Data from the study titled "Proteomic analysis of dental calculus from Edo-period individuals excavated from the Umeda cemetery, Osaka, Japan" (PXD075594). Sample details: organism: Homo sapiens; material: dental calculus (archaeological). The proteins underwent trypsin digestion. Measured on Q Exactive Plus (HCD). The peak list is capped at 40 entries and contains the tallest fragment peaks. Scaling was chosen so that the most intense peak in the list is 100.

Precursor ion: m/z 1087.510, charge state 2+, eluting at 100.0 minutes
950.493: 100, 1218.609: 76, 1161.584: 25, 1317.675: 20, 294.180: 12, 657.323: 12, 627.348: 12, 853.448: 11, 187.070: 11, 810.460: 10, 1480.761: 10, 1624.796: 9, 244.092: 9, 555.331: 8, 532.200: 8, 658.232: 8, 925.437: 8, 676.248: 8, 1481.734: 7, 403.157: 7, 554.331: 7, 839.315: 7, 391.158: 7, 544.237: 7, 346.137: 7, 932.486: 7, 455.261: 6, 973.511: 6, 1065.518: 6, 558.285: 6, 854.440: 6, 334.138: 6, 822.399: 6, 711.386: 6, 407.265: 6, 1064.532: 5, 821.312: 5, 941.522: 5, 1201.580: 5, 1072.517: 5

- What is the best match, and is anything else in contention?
  ESFGEGSYVGPNPPEGYIFK - firm

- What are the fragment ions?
  950.493 y8 | 1218.609 y11 | 1161.584 y10 | 1317.675 y12 | 294.180 y2 | 657.323 internal-PPEGYI | 627.348 y5 | 853.448 y7 | 187.070 internal-GE | 1480.761 y13 | 1624.796 y15 | 244.092 internal-GEG | 532.200 b5-H2O | 676.248 b7-H2O | 403.157 b4-H2O | 839.315 b8-H2O | 391.158 internal-FGEG | 544.237 internal-PPEGY | 346.137 b3-H2O | 932.486 y8-H2O | 334.138 internal-FGE | 407.265 y3 | 1064.532 y9 | 1201.580 y11-NH3